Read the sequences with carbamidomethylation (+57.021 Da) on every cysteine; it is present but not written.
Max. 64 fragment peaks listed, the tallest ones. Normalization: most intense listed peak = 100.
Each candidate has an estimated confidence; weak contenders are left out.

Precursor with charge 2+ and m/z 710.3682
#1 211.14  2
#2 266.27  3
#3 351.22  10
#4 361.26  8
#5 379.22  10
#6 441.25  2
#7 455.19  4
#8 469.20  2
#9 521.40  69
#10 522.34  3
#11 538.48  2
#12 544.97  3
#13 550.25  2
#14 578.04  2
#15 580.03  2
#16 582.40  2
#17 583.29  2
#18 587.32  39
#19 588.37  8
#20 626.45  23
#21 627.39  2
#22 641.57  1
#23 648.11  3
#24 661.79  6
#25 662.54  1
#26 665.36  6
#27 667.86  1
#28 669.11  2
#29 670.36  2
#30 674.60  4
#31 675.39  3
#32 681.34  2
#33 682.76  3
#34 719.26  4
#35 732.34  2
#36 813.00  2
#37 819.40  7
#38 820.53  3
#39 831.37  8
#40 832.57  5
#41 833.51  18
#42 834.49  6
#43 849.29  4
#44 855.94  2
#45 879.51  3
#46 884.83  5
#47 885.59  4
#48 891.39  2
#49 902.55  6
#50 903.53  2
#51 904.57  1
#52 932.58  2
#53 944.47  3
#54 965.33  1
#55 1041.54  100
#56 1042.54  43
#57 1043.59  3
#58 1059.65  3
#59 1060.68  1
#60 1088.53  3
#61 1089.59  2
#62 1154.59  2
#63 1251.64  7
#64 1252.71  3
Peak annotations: 587.32 -> y4, 831.37 -> y6 +ED, 944.47 -> y7 +I, 1041.54 -> y8 +P, 521.40 -> y8^2+, 1154.59 -> y9 +I, 578.04 -> y9^2+, 1251.64 -> y10 +P, 626.45 -> y10^2+, 266.27 -> b3 +PAP, 379.22 -> b4 +I, 833.51 -> b8, 1059.65 -> b10 +PE, 351.22 -> a4, 902.55 -> a9, 361.26 -> y2 or b4-H2O, 588.37 -> y4 iso1, 832.57 -> y6 iso1, 834.49 -> b8 iso1, 1042.54 -> y8 iso1, 1060.68 -> b10 iso1, 1252.71 -> y10 iso1
Top hit: PAPIPIEDPEWR
Reliability: 0.99
Lower-ranked matches: n/a
Molecular formula: C66H98N16O19
Monoisotopic mass: 1418.7194 Da
Precursor error: +1.7 ppm
Intensity explained: 77%
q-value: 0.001
From protein: Homeobox-containing protein 1 (HMBOX1, Q6NT76)
Position in protein: 240-251
Taxon: Homo sapiens
Observed mass: 1418.722 Da
Order taken from the database: P1-A2, E7-D8, P9-E10, W11-R12

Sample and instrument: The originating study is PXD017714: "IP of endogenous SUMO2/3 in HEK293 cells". The analysed material came from Homo sapiens. Digest: trypsin. Instrument = LTQ Orbitrap Elite; fragmentation = CID. Fragment m/z values are accurate only to about 0.5.